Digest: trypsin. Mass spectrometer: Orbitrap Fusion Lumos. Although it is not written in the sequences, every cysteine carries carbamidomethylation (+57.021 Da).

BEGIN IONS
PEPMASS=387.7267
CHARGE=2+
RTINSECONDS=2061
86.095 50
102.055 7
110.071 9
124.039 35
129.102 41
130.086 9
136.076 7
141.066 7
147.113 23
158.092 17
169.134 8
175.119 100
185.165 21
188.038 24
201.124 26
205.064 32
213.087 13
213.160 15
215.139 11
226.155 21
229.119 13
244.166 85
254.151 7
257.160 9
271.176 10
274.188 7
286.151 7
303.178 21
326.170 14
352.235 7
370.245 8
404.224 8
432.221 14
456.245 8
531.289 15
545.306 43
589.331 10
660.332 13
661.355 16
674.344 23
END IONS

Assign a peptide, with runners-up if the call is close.
LGSLTQR (prob. 95%)

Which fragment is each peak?
immonium L/I 86.095, y1-NH3 158.092, y1 175.119, y2-NH3 286.151, y2 303.178, y3 404.224, y6 661.355

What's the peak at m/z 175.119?
m/z 175.119, ion y1, the last residue (R), charge 1+.

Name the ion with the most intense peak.
The ion observed at m/z 175.119 is y1. It represents the last residue (R), charge 1+.

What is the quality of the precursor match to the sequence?
Calculation gives m/z 387.7271, hence an error of -0.9 ppm.